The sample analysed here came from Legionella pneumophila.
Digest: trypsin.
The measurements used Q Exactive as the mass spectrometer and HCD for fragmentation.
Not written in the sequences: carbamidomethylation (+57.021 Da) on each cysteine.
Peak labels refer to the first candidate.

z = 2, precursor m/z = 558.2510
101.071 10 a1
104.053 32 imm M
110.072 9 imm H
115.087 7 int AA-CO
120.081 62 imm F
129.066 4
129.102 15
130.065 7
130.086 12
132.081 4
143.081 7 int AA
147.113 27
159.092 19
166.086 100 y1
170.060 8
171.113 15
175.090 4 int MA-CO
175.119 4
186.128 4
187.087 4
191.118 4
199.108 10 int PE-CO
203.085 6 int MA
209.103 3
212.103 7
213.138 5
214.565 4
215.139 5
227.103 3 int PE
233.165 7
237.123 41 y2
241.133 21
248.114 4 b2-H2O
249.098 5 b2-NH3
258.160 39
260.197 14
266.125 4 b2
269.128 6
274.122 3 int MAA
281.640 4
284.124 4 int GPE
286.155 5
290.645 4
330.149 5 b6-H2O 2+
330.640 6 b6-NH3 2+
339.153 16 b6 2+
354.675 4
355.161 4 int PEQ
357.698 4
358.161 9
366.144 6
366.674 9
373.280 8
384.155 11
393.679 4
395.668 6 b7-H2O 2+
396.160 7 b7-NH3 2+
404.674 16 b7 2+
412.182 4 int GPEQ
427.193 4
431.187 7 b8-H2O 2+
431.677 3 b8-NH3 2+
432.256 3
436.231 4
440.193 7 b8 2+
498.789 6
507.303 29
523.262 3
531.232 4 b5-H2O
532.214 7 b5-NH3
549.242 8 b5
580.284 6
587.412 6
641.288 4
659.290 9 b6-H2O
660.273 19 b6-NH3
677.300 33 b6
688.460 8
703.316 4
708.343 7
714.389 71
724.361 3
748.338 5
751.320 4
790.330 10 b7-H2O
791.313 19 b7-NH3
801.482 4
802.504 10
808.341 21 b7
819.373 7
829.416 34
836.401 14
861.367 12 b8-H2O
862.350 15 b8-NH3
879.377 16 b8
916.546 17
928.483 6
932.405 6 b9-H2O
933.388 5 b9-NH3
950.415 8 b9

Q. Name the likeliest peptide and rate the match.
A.
1) QHGPEQMAAF: 0.99

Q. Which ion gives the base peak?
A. The peak at m/z 166.086 is assigned to y1, which represents the last residue (F), charge 1+.

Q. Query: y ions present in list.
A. y1 and y2.